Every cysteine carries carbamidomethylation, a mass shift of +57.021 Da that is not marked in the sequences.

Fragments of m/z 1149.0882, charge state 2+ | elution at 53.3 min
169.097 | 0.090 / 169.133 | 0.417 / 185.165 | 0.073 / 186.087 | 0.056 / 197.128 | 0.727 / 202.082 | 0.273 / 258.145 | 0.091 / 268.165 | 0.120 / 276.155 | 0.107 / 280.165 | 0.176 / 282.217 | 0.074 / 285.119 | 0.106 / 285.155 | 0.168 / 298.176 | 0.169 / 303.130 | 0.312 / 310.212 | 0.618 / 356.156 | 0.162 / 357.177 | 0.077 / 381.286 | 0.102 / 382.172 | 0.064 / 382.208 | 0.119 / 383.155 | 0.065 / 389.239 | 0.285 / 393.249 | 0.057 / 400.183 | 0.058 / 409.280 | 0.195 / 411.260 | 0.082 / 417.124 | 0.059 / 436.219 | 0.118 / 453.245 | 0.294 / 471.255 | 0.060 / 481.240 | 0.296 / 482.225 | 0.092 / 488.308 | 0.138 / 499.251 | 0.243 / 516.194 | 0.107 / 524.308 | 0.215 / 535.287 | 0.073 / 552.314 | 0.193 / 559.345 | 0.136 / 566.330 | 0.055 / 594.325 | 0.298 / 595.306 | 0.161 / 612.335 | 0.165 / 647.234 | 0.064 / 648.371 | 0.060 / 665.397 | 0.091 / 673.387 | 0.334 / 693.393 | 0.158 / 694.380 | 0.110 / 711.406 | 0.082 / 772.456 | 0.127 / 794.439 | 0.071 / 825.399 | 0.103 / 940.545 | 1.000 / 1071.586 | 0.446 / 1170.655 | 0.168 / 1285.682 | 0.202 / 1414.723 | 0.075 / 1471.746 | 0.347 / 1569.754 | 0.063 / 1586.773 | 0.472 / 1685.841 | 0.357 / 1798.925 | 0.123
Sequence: SNTPVIVDGEDVMPAVNAVLEK 0.99
Mods: none
Error: -0.1 ppm
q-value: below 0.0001
Order taken from the database: S1-N2, P14-A15, E21-K22
Marked peaks:
169.097 | 0.090 "PA internal" / 169.133 | 0.417 "PV-CO internal" / 185.165 | 0.073 "unassigned" / 186.087 | 0.056 "NA internal" / 197.128 | 0.727 "PV internal" / 202.082 | 0.273 "b2" / 258.145 | 0.091 "y2-H2O" / 268.165 | 0.120 "PAV internal" / 276.155 | 0.107 "y2" / 280.165 | 0.176 "TPV-H2O internal" / 282.217 | 0.074 "unassigned" / 285.119 | 0.106 "b3-H2O" / 285.155 | 0.168 "AVN internal" / 298.176 | 0.169 "TPV internal" / 303.130 | 0.312 "b3" / 310.212 | 0.618 "PVI internal" / 356.156 | 0.162 "unassigned" / 357.177 | 0.077 "unassigned" / 381.286 | 0.102 "unassigned" / 382.172 | 0.064 "b4-H2O" / 382.208 | 0.119 "PAVN internal" / 383.155 | 0.065 "b4-NH3" / 389.239 | 0.285 "y3" / 393.249 | 0.057 "unassigned" / 400.183 | 0.058 "b4" / 409.280 | 0.195 "PVIV internal" / 411.260 | 0.082 "TPVI internal" / 417.124 | 0.059 "DGED internal" / 436.219 | 0.118 "unassigned" / 453.245 | 0.294 "PAVNA internal" / 471.255 | 0.060 "a5" / 481.240 | 0.296 "b5-H2O" / 482.225 | 0.092 "b5-NH3" / 488.308 | 0.138 "y4" / 499.251 | 0.243 "b5" / 516.194 | 0.107 "unassigned" / 524.308 | 0.215 "PVIVD internal" / 535.287 | 0.073 "unassigned" / 552.314 | 0.193 "PAVNAV internal" / 559.345 | 0.136 "y5" / 566.330 | 0.055 "unassigned" / 594.325 | 0.298 "b6-H2O" / 595.306 | 0.161 "b6-NH3" / 612.335 | 0.165 "b6" / 647.234 | 0.064 "unassigned" / 648.371 | 0.060 "unassigned" / 665.397 | 0.091 "unassigned" / 673.387 | 0.334 "y6" / 693.393 | 0.158 "b7-H2O" / 694.380 | 0.110 "b7-NH3" / 711.406 | 0.082 "b7" / 772.456 | 0.127 "y7" / 794.439 | 0.071 "unassigned" / 825.399 | 0.103 "unassigned" / 940.545 | 1.000 "y9" / 1071.586 | 0.446 "y10" / 1170.655 | 0.168 "y11" / 1285.682 | 0.202 "y12" / 1414.723 | 0.075 "y13" / 1471.746 | 0.347 "y14" / 1569.754 | 0.063 "y15-NH3" / 1586.773 | 0.472 "y15" / 1685.841 | 0.357 "y16" / 1798.925 | 0.123 "y17"

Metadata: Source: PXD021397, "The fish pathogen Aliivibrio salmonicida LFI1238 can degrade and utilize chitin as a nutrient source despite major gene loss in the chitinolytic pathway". The sample was obtained from Aliivibrio salmonicida LFI1238. Sample conditions: strain: LFI1238; medium: minimal medium with 1% beta-chitin as sole carbon source; time: mid-exponential phase. The protease used was trypsin. Fragmentation was carried out by HCD, with Q Exactive as the instrument.